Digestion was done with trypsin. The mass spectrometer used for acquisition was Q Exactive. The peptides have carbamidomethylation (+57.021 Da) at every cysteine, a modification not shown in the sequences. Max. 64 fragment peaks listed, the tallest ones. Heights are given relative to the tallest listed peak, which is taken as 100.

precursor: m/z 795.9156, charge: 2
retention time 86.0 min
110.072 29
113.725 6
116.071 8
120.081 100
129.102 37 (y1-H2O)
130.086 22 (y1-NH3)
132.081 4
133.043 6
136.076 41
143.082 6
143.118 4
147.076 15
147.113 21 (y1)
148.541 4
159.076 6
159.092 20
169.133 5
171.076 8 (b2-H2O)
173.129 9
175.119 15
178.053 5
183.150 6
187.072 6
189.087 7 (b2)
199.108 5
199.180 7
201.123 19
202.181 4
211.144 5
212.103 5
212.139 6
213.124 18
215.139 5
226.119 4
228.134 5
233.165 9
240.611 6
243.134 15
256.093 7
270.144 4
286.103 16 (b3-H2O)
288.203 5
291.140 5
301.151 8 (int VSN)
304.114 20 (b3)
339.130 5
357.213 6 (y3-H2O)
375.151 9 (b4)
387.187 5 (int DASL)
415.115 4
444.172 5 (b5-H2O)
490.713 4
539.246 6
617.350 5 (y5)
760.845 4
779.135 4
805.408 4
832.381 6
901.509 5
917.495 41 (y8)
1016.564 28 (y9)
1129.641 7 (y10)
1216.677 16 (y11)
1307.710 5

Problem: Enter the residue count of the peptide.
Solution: The peptide has 15 residues.

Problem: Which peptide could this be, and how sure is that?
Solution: STDASLVSNVLEEVK
ID confidence: 0.99
Alternative assignments: none in contention

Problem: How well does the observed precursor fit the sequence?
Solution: Theoretical m/z 795.9147; mass error +1.1 ppm.